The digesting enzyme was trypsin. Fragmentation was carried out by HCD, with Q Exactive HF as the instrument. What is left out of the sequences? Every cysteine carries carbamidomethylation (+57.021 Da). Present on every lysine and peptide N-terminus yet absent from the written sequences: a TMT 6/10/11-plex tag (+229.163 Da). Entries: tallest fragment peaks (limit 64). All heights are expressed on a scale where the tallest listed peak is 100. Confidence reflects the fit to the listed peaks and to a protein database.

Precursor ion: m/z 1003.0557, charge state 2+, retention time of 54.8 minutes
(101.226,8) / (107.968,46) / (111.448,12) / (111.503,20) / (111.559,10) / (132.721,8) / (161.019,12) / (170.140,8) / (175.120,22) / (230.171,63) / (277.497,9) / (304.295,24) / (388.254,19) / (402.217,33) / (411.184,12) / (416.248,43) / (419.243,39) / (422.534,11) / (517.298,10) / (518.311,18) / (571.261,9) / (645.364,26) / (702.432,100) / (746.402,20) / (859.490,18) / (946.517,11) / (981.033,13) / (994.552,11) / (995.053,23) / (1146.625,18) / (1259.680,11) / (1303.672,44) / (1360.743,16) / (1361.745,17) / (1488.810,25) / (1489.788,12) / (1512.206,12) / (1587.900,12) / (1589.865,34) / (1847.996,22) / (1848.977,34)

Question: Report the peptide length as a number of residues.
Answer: A total of 15 residues.

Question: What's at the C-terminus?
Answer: The residue is arginine (R).

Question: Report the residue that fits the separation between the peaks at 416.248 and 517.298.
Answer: They sit 101.050 apart, and that matches threonine (T) (residue mass 101.048).

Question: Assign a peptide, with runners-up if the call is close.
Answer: WTQTLSELDLAVPFR (99%)

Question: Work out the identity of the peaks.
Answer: 175.120 y1, 230.171 whole tag, 388.254 a1, 402.217 y3-NH3, 416.248 b1, 419.243 y3, 517.298 b2, 518.311 y4, 645.364 b3, 702.432 y6, 746.402 b4, 859.490 b5, 946.517 b6, 994.552 precursor-NH3++, 995.053 precursor-NH3++ isotope, 1146.625 y10, 1259.680 y11, 1303.672 b9, 1360.743 y12, 1361.745 y12 isotope, 1488.810 y13, 1589.865 y14

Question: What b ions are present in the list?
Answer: b1, b2, b3, b4, b5, b6 and b9.

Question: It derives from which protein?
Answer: Nuclear migration protein nudC (Nudc, Q63525), residues 175 to 189.

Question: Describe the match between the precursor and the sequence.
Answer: By calculation the m/z is 1003.0514, which means an error of +4.3 ppm.